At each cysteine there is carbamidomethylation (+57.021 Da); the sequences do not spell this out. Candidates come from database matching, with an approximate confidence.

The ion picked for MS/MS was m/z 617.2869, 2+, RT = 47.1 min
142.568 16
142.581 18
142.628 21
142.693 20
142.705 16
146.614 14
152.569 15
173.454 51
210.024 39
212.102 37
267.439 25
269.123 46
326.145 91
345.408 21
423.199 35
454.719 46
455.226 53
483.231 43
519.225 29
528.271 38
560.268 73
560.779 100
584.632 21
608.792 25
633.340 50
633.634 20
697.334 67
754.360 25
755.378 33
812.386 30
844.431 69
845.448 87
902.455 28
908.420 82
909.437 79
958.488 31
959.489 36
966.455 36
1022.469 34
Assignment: GGPGGPGGPGGPM(ox)GR(+10)
Probability: 0.60
Competing matches: GGPGGPGGP(ox)GGPMGR(+10) (prob. 0.35)
Positional isomers that this scan does not fully resolve.
Taxon: Homo sapiens
Fragment annotation, taking the likeliest candidate: 212.102 (b3), 269.123 (b4), 326.145 (b5), 423.199 (b6), 454.719 (y10²⁺), 483.231 (y11²⁺), 519.225 (b8-H2O), 560.268 (y13²⁺), 697.334 (y7), 754.360 (y8), 844.431 (y10-CH4SO), 908.420 (y10), 1022.469 (y12)

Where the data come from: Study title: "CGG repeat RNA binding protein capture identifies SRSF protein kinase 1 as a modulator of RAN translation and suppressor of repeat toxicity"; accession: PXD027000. Organism(s): Homo sapiens. Digestion protease: trypsin. Instrument: Orbitrap Fusion (fragmentation by HCD).